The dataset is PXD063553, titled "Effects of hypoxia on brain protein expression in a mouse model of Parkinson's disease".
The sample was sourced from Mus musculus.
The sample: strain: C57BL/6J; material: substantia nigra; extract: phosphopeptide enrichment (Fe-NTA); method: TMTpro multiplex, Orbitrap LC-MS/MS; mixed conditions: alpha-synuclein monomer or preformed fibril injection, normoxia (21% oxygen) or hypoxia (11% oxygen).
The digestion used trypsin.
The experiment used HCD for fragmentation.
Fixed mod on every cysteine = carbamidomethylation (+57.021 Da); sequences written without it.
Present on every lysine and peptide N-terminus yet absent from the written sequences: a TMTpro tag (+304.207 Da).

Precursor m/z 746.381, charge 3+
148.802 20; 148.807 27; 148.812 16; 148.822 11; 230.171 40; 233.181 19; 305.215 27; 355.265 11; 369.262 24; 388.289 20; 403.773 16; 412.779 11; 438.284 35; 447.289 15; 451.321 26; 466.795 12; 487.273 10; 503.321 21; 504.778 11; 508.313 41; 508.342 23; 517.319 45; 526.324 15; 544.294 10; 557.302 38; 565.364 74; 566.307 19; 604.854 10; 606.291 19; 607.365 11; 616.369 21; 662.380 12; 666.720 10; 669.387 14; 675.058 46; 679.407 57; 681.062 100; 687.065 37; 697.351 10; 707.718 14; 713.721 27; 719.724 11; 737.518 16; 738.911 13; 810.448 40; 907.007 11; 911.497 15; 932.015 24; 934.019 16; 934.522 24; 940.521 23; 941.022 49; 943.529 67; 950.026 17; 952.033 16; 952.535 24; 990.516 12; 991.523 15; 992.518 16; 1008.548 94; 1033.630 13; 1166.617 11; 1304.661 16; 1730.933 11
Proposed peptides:
#1 KS[Phospho]S[Phospho]GTPTMNGGK	0.75
#2 KSS[Phospho]GT[Phospho]PTMNGGK	0.15
#3 KS[Phospho]SGT[Phospho]PTMNGGK	0.10
Protein: Fibroblast growth factor 12 (Fgf12, P61329) | Protein positions: 225-236 | Organism: Mus musculus
Ion assignments (best match): 1008.548 is y7 | 565.364 is y3 | 679.407 is y4 | 810.448 is y5 | 713.721 is prec-H3PO4+++ | 305.215 is tag ion | 451.321 is y1 | 369.262 is b1++ | 508.342 is y2 | 606.291 is b5-H2O++ | 566.307 is b5-H3PO4++ | 992.518 is y7-NH3 isotope | 403.773 is b2-H3PO4++ | 737.518 is b1 | 991.523 is y7-NH3 | 911.497 is y6 | 662.380 is y4-NH3 | 504.778 is y7++ | 1166.617 is y9 | 487.273 is b3-H3PO4++